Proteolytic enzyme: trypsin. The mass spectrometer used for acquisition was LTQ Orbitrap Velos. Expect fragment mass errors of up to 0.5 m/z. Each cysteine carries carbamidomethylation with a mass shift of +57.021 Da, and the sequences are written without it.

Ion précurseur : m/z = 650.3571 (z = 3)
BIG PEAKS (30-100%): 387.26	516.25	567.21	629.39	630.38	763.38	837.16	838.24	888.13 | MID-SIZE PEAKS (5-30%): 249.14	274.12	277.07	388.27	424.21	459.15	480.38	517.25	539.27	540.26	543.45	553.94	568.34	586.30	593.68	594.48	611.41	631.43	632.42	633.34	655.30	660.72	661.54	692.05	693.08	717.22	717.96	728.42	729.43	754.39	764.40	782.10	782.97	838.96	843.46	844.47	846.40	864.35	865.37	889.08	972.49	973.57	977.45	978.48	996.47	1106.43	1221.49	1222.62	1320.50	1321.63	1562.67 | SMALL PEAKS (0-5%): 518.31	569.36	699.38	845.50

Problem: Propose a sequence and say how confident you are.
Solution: LYFE[Methyl]PVTLEDVLEIVR (confidence 90%)

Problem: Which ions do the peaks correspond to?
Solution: 274.12 y2, 387.26 y3, 516.25 y4, 629.39 y5, 728.42 y6, 843.46 y7, 972.49 y8, 543.45 y9^2+, 593.68 y10^2+, 692.05 y12^2+, 837.16 y14^2+, 277.07 b2, 424.21 b3, 567.21 b4, 864.35 b7, 977.45 b8, 1106.43 b9, 553.94 b9^2+, 1221.49 b10, 1320.50 b11, 660.72 b11^2+, 717.22 b12^2+, 1562.67 b13, 782.10 b13^2+, 888.13 b15^2+, 754.39 y13-H2O^2+, 846.40 b7-H2O, 480.38 b8-H2O^2+, 249.14 a2, 539.27 a4, 763.38 b6 or y13^2+, 388.27 y3 isotope, 517.25 y4 isotope, 568.34 b4 isotope, 630.38 y5 isotope, 844.47 y7 isotope, 865.37 b7 isotope, 973.57 y8 isotope, 978.48 b8 isotope, 1222.62 b10 isotope, 1321.63 b11 isotope

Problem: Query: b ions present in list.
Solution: b2, b3, b4, b7, b8, b9, b10, b11, b12, b13 and b15.

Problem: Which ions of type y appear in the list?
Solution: y2, y3, y4, y5, y6, y7, y8, y9, y10, y12 and y14.

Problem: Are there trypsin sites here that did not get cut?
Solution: No missed cleavages.

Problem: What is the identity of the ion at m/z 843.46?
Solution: That peak, m/z 843.46, is y7: the last 7 residues (DVLEIVR), charge 1+.